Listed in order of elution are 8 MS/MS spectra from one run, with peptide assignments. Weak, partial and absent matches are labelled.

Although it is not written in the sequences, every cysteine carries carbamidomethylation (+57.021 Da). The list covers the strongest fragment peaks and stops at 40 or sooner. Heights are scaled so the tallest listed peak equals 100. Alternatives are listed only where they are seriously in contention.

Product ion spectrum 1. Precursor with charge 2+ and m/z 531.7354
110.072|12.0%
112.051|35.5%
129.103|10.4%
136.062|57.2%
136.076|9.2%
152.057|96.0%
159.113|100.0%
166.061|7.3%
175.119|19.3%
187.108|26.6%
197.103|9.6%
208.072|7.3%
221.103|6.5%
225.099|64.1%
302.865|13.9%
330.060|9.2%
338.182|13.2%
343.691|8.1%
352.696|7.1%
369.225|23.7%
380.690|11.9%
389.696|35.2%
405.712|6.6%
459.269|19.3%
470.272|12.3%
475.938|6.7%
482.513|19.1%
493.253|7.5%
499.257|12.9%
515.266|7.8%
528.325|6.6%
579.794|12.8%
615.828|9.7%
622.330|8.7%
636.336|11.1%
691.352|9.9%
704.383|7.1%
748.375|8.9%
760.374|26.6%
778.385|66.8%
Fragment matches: 175.119 is y1 +R; 459.269 is y4 +GNI; 622.330 is y5 +Y; 187.108 is b2 +SV; 691.352 is y6-H3PO4; 778.385 is y7-H3PO4; 389.696 is y7-H3PO4++; 159.113 is a2; 136.076 is imm Y
Candidate: SVSS[Phospho]YGNIR
Confidence: 0.90
Alternatives: SVS[Phospho]SYGNIR (0.05)
Same sequence; the site is what is uncertain.

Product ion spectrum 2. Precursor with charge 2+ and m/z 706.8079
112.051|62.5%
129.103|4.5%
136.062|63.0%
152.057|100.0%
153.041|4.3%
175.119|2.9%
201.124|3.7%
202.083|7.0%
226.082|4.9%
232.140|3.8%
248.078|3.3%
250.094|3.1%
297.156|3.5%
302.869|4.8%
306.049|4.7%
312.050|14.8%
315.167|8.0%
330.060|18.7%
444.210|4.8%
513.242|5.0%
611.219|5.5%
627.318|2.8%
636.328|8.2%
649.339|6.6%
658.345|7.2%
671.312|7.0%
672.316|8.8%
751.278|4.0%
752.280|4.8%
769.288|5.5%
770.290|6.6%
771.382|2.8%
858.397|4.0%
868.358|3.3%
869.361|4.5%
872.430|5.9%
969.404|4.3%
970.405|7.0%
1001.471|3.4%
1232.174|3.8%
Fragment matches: 175.119 is y1 +R; 232.140 is y2 +G; 611.219 is y5 +PDS[Phospho]; 769.288 is y7 +GT; 868.358 is y8 +V; 969.404 is y9 +T; 202.083 is b2 +NS; 315.167 is b3 +L; 444.210 is b4 +E; 513.242 is y5-H3PO4; 671.312 is y7-H3PO4; 751.278 is y7-H2O; 297.156 is b3-H2O
Candidate: NSLETVGTPDS[Phospho]GR
Confidence: 0.90

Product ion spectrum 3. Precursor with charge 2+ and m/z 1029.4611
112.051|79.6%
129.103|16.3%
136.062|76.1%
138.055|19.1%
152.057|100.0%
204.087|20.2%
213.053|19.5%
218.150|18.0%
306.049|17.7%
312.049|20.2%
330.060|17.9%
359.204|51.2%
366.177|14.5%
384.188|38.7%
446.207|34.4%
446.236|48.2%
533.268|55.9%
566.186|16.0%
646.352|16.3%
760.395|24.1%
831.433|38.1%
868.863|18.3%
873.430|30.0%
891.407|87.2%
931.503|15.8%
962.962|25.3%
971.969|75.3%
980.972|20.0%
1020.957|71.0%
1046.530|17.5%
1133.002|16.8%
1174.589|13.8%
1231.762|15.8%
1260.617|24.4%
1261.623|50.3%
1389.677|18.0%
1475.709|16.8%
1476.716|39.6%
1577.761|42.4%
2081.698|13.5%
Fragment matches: 359.204 is y3 +PSR; 446.236 is y4 +S; 533.268 is y5 +S; 646.352 is y6 +L; 760.395 is y7 +N; 831.433 is y8 +A; 1260.617 is y12; 1475.709 is y14 +SQ; 384.188 is b4-H3PO4; 566.186 is b5-NH3; 1020.957 is parent-NH3++
Candidate: QSS[Phospho]VTSQSQDVANLSSPSR
Confidence: 0.50
Alternatives: QSSVT[Phospho]SQSQDVANLSSPSR (0.35); QS[Phospho]SVTSQSQDVANLSSPSR (0.15)
Same sequence; the site is what is uncertain.

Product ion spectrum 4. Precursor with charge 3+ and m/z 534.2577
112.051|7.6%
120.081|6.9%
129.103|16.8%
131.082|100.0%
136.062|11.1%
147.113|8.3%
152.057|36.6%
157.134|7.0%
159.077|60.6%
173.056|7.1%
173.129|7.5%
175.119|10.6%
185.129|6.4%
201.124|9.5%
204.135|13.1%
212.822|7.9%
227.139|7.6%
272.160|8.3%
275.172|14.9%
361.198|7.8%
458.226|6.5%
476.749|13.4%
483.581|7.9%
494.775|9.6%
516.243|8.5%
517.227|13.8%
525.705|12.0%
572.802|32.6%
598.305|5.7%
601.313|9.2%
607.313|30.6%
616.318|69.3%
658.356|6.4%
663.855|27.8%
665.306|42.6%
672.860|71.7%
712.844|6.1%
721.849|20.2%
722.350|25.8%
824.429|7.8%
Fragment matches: 147.113 is y1 +K; 204.135 is y2 +G; 275.172 is y3 +A; 494.775 is y9++; 665.306 is y12++ +SS[Phospho]S; 721.849 is y13++ +L; 159.077 is b2 +SA; 272.160 is b3 +L; 129.103 is y1-H2O; 572.802 is y11-H3PO4++; 616.318 is y12-H3PO4++; 672.860 is y13-H3PO4++; 712.844 is y13-H2O++; 131.082 is a2; 157.134 is AL-CO internal; 173.129 is LS-CO internal; 185.129 is AL internal; 201.124 is LS internal; 722.350 is y13++ iso1
Candidate: SALSS[Phospho]SLRDLSEAGK
Confidence: 0.40
Alternatives: SALSSS[Phospho]LRDLSEAGK (0.40); SALSSSLRDLS[Phospho]EAGK (0.20)
Same sequence; the site is what is uncertain.

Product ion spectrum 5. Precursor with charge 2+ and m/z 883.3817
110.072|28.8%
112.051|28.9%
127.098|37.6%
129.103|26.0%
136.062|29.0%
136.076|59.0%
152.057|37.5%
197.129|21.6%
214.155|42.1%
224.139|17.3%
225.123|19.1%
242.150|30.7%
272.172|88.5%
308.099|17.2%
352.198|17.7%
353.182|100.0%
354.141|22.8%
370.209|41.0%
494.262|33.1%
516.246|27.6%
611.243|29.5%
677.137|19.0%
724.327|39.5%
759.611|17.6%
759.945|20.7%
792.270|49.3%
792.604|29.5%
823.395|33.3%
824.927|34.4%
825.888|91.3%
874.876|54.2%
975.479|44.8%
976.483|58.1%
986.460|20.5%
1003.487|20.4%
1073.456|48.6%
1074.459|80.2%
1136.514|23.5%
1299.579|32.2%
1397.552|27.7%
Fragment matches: 494.262 is y4; 1073.456 is y9; 242.150 is b2 +QL; 370.209 is b3 +Q; 129.103 is y1-H2O; 975.479 is y9-H3PO4; 224.139 is b2-H2O; 225.123 is b2-NH3; 352.198 is b3-H2O; 353.182 is b3-NH3; 516.246 is b4-NH3; 214.155 is a2; 874.876 is parent-NH3++; 136.076 is imm Y
Candidate: QLQYCPSVES[Phospho]PYSK
Confidence: 0.85

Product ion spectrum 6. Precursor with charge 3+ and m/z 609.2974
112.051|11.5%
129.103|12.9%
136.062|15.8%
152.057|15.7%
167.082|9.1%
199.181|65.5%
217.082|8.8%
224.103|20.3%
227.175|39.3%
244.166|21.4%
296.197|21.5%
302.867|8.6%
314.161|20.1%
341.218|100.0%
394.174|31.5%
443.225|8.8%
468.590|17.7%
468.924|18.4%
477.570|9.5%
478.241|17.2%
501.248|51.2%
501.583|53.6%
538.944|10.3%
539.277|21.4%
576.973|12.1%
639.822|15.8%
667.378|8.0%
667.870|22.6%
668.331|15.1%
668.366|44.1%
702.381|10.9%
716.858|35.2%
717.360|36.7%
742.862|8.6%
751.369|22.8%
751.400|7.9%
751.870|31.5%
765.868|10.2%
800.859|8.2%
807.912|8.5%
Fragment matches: 244.166 is y2 +PK; 341.218 is y3 +P; 668.366 is y6 +PTE; 639.822 is y11++; 668.331 is y12++ +G; 716.858 is y13++ +P; 478.241 is y13+++; 227.175 is b2 +LL; 394.174 is b3 +S[Phospho]; 129.103 is y1-H2O; 751.400 is y7-H3PO4; 667.870 is y13-H3PO4++; 751.369 is y14-H3PO4++; 807.912 is y15-H3PO4++; 296.197 is b3-H3PO4; 199.181 is a2; 717.360 is y13++ iso1; 751.870 is y14-H3PO4++ iso1
Candidate: LLS[Phospho]PGTSKIT[Phospho]PTEPPK
Confidence: 0.85
Alternatives: LLS[Phospho]PGTS[Phospho]KITPTEPPK (0.10)
Same sequence; the site is what is uncertain.

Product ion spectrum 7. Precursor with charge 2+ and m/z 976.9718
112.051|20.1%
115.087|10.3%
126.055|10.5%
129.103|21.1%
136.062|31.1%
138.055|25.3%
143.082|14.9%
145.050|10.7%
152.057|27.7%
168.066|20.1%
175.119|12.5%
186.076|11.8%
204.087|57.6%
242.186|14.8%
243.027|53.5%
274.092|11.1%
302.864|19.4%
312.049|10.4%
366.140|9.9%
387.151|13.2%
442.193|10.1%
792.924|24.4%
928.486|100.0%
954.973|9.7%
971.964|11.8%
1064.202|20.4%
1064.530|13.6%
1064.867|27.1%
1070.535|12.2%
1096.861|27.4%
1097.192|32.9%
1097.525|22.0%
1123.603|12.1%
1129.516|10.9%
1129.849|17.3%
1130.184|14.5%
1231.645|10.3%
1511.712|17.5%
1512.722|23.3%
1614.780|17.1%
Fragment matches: 175.119 is y1 +R; 242.186 is b2 +LK
Candidate: LKSIEQS[Phospho]IEQEEGLNR
Confidence: 0.35
Alternatives: LKS[Phospho]IEQSIEQEEGLNR (0.25)
Same sequence; the site is what is uncertain.

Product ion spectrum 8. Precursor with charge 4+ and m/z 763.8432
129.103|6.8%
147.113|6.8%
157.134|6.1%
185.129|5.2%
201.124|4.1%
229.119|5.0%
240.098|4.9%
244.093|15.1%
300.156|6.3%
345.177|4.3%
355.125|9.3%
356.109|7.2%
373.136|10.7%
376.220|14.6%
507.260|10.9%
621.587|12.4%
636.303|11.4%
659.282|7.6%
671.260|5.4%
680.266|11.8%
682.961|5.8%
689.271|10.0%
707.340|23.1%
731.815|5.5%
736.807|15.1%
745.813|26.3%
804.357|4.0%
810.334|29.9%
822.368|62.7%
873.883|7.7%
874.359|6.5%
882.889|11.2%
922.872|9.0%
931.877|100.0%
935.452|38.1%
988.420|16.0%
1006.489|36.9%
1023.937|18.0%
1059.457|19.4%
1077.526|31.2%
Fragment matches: 147.113 is y1 +K; 376.220 is y3 +TQ; 507.260 is y4 +M; 636.303 is y5 +E; 707.340 is y6 +A; 822.368 is y7 +D; 935.452 is y8 +L; 1006.489 is y9 +A; 1077.526 is y10 +A; 731.815 is y27++++; 345.177 is b3 +KSE; 689.271 is b13++; 745.813 is b14++ +I; 810.334 is b15++ +E; 874.359 is b16++ +Q; 931.877 is b17++ +D; 621.587 is b17+++; 988.420 is b18++ +L; 659.282 is b18+++; 1023.937 is b19++ +A; 682.961 is b19+++; 1059.457 is b20++ +A; 129.103 is y1-H2O; 804.357 is y7-H2O; 680.266 is b13-H2O++; 736.807 is b14-H2O++; 882.889 is b17-H3PO4++; 922.872 is b17-H2O++; 157.134 is LA-CO internal; 185.129 is LA internal; 201.124 is DL-CO internal; 229.119 is DL internal; 244.093 is QD internal; 300.156 is DLA internal; 355.125 is EQD-H2O internal; 373.136 is EQD internal
Candidate: KSEPSS[Phospho]PDHGSSTIEQDLAALDAEMTQK
Confidence: 0.55
Alternatives: KSEPS[Phospho]SPDHGSSTIEQDLAALDAEMTQK (0.25); KSEPSSPDHGS[Phospho]STIEQDLAALDAEMTQK (0.10); KSEPSSPDHGSS[Phospho]TIEQDLAALDAEMTQK (0.05)
Same sequence; the site is what is uncertain.

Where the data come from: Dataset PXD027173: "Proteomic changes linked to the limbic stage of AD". Biological source: Homo sapiens. Recorded for this sample: material: brain tissue, entorhinal cortex; clinical group: Alzheimer's disease (Braak stage III-IV); extract: Fe(III)-IMAC phosphopeptide enrichment. Cleaved with trypsin. Spectra were acquired by HCD fragmentation; the instrument was Q Exactive HF.